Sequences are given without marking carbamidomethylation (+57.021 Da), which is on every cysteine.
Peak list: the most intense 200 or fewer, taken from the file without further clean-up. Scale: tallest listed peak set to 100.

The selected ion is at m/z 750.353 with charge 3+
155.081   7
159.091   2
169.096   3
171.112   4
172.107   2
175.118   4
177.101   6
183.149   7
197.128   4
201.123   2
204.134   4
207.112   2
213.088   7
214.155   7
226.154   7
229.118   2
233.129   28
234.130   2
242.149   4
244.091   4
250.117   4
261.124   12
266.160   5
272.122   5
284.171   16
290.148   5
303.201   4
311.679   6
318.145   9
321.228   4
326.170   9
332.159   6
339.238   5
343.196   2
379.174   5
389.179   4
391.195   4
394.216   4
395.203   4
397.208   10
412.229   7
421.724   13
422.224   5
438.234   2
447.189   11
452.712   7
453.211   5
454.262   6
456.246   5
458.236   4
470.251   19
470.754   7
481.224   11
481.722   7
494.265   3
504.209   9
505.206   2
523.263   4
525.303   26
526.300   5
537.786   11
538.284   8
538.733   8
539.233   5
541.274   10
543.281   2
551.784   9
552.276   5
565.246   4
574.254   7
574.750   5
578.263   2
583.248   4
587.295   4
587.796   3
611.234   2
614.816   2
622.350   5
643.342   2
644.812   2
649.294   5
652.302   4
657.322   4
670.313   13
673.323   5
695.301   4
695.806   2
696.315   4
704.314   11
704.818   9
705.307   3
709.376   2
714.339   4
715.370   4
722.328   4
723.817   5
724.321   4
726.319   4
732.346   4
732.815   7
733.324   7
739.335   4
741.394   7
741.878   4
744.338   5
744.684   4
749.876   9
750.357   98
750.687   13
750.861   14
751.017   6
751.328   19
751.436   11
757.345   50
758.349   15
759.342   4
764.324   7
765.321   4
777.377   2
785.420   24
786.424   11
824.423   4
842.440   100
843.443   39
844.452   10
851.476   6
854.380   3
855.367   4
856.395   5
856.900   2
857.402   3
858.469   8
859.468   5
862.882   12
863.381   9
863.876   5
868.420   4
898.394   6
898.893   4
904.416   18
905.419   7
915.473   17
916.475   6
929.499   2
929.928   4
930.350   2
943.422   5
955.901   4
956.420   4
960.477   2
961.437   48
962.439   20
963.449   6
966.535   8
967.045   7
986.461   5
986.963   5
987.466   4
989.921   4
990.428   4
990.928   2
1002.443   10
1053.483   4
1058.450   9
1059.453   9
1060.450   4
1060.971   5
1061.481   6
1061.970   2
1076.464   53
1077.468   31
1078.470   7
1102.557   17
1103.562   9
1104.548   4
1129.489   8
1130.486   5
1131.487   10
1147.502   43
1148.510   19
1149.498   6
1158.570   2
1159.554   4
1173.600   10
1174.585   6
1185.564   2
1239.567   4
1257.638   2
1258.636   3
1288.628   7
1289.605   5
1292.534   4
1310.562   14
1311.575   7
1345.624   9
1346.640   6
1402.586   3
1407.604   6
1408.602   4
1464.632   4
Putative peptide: KPIDAPYGPYADGFSEEQHK
Estimated confidence: 0.99
Modifications: none; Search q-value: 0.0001; Observed mass: 2248.037 Da; Order not shown by the fragments: H19-K20
Assignments: 842.440 is b8 | 750.357 is parent+++ | 1076.464 is y9 | 757.345 is y6 | 961.437 is y8 | 1147.502 is y10 | 843.443 is b8 isotope | 1077.468 is y9 isotope | 233.129 is int PY-CO | 525.303 is b5 | 785.420 is b7 | 962.439 is y8 isotope | 470.251 is b9++ | 1148.510 is y10 isotope | 904.416 is y7 | 1102.557 is b10 | 284.171 is y2 | 758.349 is y6 isotope | 1310.562 is y11 | 670.313 is y5 | 421.724 is b8++ | 750.687 is parent+++ isotope | 261.124 is int PY | 862.882 is y15++ | 447.189 is int DAPY | 481.224 is y8++ | 786.424 is b7 isotope | 704.314 is y12++ | 844.452 is b8 2nd isotope | 1173.600 is b11 | 541.274 is y4 | 397.208 is int PIDA | 318.145 is int PYG | 1058.450 is y9-H2O | 326.170 is int PID | 863.381 is y15++ isotope | 551.784 is b10++ | 1103.562 is b10 isotope | 504.209 is int PYADG | 704.818 is y12++ isotope | 1345.624 is b13 | 1059.453 is y9-H2O isotope | 1129.489 is y10-H2O | 538.733 is y9++ | 574.254 is y10++ | 905.419 is y7 isotope | 470.754 is b9++ isotope | 155.081 is int GP | 412.229 is y3 | 1311.575 is y11 isotope | 226.154 is b2 | 732.815 is y13++ | 452.712 is y7++ | 481.722 is y8++ isotope | 1288.628 is b12 | 1078.470 is y9 2nd isotope | 1061.481 is y19++ isotope | 898.394 is y16++ | 963.449 is y8 2nd isotope | 1407.604 is y12 | 332.159 is int APY | 751.017 is parent+++ 2nd isotope | 311.679 is b6++ | 454.262 is b4 | 943.422 is y8-H2O | 1060.971 is y19++ | 339.238 is b3 | 379.174 is y6++ | 574.750 is y10++ isotope | 1130.486 is y10-H2O isotope | 266.160 is y2-H2O | 744.338 is parent-H2O+++ | 649.294 is int PYGPYA | 539.233 is y9++ isotope | 622.350 is b6 | 863.876 is y15++ 2nd isotope | 453.211 is y7++ isotope | 723.817 is y13-H2O++ | 673.323 is b13++ | 422.224 is b8++ isotope | 395.203 is y3-NH3 | 744.684 is parent-NH3+++ | 652.302 is y5-H2O | 739.335 is y6-H2O | 1464.632 is y13 | 824.423 is b8-H2O | 695.301 is y12-H2O++ | 724.321 is y13-H2O++ isotope | 657.322 is int PIDAPY | 1292.534 is y11-H2O | 1408.602 is y12 isotope | 898.893 is y16++ isotope | 321.228 is b3-H2O | 523.263 is y4-H2O | 955.901 is y17++ | 389.179 is int APYG | 565.246 is y10-H2O++ | 587.295 is b11++ | 244.091 is int ADG | 1060.450 is y9-H2O 2nd isotope | 169.096 is int AP | 587.796 is b11++ isotope | 854.380 is y15-NH3++ | 644.812 is b12++ | 695.806 is y12-H2O++ isotope | 229.118 is int ID | 201.123 is int ID-CO | 234.130 is int PY-CO isotope | 578.263 is int PYGPY

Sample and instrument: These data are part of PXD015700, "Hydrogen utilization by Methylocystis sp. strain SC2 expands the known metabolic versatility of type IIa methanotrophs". The sample was obtained from Methylocystis hydrogenophila. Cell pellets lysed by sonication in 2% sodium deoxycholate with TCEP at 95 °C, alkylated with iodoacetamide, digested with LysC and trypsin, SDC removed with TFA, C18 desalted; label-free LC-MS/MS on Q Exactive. Sample conditions: strain: SC2; material: cells. Protein cleavage by trypsin. Instrument for these spectra: Q Exactive.